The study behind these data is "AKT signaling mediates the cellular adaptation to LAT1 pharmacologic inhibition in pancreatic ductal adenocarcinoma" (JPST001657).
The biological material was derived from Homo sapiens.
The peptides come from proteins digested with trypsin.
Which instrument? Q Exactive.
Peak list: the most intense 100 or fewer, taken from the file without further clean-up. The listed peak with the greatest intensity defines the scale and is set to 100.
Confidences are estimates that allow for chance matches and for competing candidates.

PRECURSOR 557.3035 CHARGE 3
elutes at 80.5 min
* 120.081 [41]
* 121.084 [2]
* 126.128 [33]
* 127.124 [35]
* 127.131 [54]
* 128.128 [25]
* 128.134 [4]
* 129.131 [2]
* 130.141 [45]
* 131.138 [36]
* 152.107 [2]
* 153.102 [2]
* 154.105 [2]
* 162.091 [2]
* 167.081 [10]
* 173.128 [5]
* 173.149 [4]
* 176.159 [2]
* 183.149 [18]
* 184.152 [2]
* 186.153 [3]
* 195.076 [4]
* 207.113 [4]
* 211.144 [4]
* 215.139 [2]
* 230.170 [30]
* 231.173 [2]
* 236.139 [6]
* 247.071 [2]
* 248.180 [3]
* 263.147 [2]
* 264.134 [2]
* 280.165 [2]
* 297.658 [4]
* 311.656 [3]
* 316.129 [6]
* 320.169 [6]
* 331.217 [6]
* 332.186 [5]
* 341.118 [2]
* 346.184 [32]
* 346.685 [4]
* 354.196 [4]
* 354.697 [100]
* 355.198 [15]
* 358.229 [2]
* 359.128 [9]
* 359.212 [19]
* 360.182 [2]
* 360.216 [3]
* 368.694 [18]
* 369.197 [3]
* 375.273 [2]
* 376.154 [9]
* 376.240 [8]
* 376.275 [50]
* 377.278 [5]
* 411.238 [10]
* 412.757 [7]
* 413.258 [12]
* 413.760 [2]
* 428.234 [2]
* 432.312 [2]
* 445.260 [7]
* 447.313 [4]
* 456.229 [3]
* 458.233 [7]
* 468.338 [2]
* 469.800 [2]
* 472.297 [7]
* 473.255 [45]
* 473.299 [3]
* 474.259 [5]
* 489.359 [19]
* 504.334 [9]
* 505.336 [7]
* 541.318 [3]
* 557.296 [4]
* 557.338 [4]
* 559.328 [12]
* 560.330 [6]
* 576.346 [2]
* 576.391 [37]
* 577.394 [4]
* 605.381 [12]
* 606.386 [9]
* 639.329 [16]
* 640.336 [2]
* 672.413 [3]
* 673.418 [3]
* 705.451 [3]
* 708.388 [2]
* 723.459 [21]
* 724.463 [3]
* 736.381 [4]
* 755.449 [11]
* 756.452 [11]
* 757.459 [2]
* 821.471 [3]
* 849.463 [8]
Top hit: [TMT6plex]-ENPS[Phospho]PLFSIK[TMT6plex] (prob. 0.99)
Mods: a TMT 6/10/11-plex tag on the N-terminus, phosphorylation on S4 and a TMT 6/10/11-plex tag on K10
Mass error: -0.4 ppm
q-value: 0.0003
Protein's organism: Homo sapiens
Order not shown by the fragments: P3-L6
Peak identities: F immonium 120.08; F immonium+i 121.08; reporter 126.13; reporter 127.12; reporter 127.13; reporter 128.13; reporter 128.13; reporter 129.13; reporter 130.14; reporter 131.14; tag ion 230.17; tag ion+i 231.17; a(1) 331.22; b(1) 359.21; b(1)+i 360.22; y(1) 376.28; y(1)+i 377.28; a(2) 445.26; b(2)-NH3 456.23; b(2) 473.26; b(2)+i 474.26; y(2) 489.36; y(3) 576.39; y(3)+i 577.39; b(4)-H3PO4 639.33; b(4)-H3PO4+i 640.34; y(4)-H2O 705.45; y(4) 723.46; y(4)+i 724.46; b(5)-H3PO4 736.38; b(6)-H3PO4 849.46